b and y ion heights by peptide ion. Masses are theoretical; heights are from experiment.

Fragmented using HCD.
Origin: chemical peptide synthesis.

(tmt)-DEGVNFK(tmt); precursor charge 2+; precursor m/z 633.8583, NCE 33
345.197	999	b1
376.276	460	y1
474.240	470	b2
523.344	260	y2
531.261	220	b3
630.330	300	b4
637.387	370	y3
736.456	50	y4
744.373	210	b5
793.477	270	y5
891.441	90	b6
922.520	270	y6

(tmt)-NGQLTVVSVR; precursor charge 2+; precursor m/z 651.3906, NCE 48
175.119	999	y1
274.187	80	y2
344.213	260	b1
361.219	100	y3
401.235	240	b2
460.288	80	y4
529.293	859	b3
559.356	80	y5
642.377	380	b4
660.404	80	y6
743.425	490	b5
773.488	50	y7
842.493	160	b6
958.568	100	y9

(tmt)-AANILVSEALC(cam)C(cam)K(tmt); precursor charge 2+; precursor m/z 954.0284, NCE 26
376.276	333	y1
486.287	333	b3
599.371	666	b4
696.337	333	y3
712.456	666	b5
811.524	666	b6
880.458	333	y5
1096.533	999	y7
1195.601	333	y8
1308.685	333	y9

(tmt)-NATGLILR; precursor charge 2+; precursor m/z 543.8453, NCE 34
175.119	999	y1
288.203	60	y2
344.213	230	b1
401.287	20	y3
415.250	110	b2
514.371	20	y4
516.298	80	b3
571.393	60	y5
573.319	250	b4
672.440	90	y6
686.403	549	b5
743.477	120	y7
799.488	460	b6
912.572	180	b7

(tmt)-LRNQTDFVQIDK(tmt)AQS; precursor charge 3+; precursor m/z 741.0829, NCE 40
250.181	20	b2^2+
307.203	40	b3^2+
343.254	30	b1
371.232	20	b4^2+
421.756	20	b5^2+
479.269	999	b6^2+
499.355	20	b2
552.804	190	b7^2+
602.338	100	b8^2+
613.398	20	b3
662.403	130	y4
666.367	110	b9^2+
722.909	10	b10^2+
777.430	100	y5
780.423	40	b11^2+
890.514	60	y6
957.531	150	b6
1018.573	40	y7
1104.600	50	b7
1117.641	10	y8
1203.668	30	b8
1331.727	10	b9

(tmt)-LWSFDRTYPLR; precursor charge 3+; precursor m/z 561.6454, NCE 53
175.119	999	y1
193.132	20	y3^2+
288.203	60	y2
343.254	649	b1
385.256	260	y3
403.238	40	y6^2+
517.785	100	b6^2+
529.334	210	b2
548.319	110	y4
568.309	20	b7^2+
616.366	170	b3
649.367	100	y5
763.434	40	b4
878.461	80	b5